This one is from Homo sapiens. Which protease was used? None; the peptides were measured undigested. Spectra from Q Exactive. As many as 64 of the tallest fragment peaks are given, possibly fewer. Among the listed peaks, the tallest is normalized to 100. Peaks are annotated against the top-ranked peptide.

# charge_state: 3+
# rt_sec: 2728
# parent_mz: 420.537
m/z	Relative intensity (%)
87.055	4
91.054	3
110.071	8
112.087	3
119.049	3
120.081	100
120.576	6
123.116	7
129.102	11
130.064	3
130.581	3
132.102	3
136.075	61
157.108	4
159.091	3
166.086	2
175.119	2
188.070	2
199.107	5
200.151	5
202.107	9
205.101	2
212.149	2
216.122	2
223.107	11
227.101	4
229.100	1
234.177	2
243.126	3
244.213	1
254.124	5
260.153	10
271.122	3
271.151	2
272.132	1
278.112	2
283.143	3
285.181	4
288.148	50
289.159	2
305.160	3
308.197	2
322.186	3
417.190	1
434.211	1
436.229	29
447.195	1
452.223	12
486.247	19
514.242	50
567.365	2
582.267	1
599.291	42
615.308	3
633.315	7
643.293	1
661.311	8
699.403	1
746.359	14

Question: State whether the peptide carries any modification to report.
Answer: Nope.

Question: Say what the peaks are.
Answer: 166.086 y1 +F, 322.186 y2 +R, 436.229 y3 +N, 599.291 y4 +Y, 746.359 y5 +F, 288.148 b2 +RM, 514.242 b4 +PE, 661.311 b5 +F, 305.160 y2-NH3, 582.267 y4-NH3, 271.122 b2-NH3, 260.153 a2, 486.247 a4, 633.315 a5, 199.107 internal PE-CO, 227.101 internal PE, 229.100 internal MP, 271.151 internal NR, 278.112 internal YN, 434.211 internal YNR, 87.055 immonium N, 112.087 immonium R-NH3, 120.081 immonium F, 136.075 immonium Y

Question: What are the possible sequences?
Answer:
1) RMPEFYNRF	very strong

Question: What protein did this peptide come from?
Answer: Argininosuccinate synthase (ASS1, P00966), residues 146 to 154.